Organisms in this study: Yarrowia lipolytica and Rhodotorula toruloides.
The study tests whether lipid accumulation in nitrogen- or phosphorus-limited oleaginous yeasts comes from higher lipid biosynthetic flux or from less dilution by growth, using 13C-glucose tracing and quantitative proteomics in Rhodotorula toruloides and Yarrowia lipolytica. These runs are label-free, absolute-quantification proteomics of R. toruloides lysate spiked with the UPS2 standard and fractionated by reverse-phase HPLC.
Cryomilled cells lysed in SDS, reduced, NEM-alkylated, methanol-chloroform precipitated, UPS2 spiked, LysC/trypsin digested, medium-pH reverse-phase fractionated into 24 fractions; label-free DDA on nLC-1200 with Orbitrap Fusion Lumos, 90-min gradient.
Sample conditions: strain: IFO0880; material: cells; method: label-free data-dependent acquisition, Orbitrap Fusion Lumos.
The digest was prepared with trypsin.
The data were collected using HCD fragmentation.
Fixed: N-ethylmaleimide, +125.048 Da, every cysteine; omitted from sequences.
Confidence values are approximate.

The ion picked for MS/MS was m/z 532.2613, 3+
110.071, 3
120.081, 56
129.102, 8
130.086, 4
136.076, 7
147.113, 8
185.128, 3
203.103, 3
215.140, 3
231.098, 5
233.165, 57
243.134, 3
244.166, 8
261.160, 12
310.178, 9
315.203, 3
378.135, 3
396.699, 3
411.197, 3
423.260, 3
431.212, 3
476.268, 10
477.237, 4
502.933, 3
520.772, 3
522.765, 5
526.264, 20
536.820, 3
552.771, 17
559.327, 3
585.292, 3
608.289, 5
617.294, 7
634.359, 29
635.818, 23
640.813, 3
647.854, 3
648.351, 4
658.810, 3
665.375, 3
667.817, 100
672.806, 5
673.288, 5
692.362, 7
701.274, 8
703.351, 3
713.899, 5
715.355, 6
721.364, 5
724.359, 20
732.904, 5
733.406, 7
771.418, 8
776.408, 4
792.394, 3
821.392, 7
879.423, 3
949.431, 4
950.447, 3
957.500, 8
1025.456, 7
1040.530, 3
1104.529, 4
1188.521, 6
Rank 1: FLTEM(+15.99)WHPNIYK [confident]
Formula: C76H107N17O19S; Error: -1.8 ppm; Cleavages seen: 10 of 11; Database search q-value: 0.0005; Residues whose order the peaks leave open: P8-N9
Fragment assignments:
110.071: imm H
120.081: imm F
129.102: y1-H2O+
130.086: y1-NH3+
136.076: imm Y
147.113: y1+
203.103: int(TE-CO)
215.140: int(LT)
231.098: int(TE)
233.165: a2+
261.160: b2+
310.178: y2+
378.135: int(TEM(+15.99))
423.260: y3+
520.772: y8-CH4SO++
526.264: p-H2O+++
552.771: y8++
585.292: y9-CH4SO++
608.289: y9-H2O++
617.294: y9++
634.359: y5+
635.818: y10-CH4SO++
658.810: y10-H2O++
667.817: y10++
692.362: y11-CH4SO++
715.355: y11-H2O++
724.359: y11++
771.418: y6+
957.500: y7+
1040.530: y8-CH4SO+
1104.529: y8+